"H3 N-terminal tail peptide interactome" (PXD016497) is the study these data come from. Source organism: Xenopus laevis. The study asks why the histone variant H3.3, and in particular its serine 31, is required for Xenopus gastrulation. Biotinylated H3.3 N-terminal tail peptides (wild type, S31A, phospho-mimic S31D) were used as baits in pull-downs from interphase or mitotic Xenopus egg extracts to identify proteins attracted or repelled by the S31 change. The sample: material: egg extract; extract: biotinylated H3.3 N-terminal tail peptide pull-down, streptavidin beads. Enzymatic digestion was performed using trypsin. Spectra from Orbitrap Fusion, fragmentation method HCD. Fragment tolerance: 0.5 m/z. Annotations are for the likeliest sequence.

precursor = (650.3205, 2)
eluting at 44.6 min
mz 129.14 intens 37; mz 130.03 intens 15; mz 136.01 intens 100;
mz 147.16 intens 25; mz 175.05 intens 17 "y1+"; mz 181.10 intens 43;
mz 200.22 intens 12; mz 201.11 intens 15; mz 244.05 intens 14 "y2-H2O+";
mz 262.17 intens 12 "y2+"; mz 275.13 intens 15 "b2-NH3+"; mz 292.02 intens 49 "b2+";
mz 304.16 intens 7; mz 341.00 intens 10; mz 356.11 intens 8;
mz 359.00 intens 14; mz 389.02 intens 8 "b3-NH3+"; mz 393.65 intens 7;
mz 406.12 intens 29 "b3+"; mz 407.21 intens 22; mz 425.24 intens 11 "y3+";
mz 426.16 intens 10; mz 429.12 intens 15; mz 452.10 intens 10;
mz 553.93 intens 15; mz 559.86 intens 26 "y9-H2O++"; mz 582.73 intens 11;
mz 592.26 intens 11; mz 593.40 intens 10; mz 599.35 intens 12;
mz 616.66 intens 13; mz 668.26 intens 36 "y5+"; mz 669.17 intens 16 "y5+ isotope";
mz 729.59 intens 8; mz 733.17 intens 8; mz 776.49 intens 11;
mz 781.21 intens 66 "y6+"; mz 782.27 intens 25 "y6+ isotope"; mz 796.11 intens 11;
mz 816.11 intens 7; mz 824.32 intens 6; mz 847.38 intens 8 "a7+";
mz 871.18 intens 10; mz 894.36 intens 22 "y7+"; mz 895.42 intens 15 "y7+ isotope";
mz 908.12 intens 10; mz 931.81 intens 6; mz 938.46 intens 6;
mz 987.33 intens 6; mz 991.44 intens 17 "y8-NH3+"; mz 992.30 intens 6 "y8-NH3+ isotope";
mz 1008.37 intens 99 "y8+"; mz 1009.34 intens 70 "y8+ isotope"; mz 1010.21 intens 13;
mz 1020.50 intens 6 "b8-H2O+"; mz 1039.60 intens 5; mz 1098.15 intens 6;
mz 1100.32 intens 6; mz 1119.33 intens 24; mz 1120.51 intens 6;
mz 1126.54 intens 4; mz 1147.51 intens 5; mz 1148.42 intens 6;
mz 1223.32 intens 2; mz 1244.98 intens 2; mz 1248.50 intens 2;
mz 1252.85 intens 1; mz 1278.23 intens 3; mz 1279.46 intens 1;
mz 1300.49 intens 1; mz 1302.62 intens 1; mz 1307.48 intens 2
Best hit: YQNLLNEYSR
Reliability: 99%
Mods: none | Molecular formula: C57H86N16O19 | Monoisotopic mass: 1298.6255 Da | Explained intensity: 48% | Cleavages seen: 7 of 9 | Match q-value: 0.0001 | Neutral mass: 1298.626 Da | Residues whose order the peaks leave open: Y1-Q2, N6-E7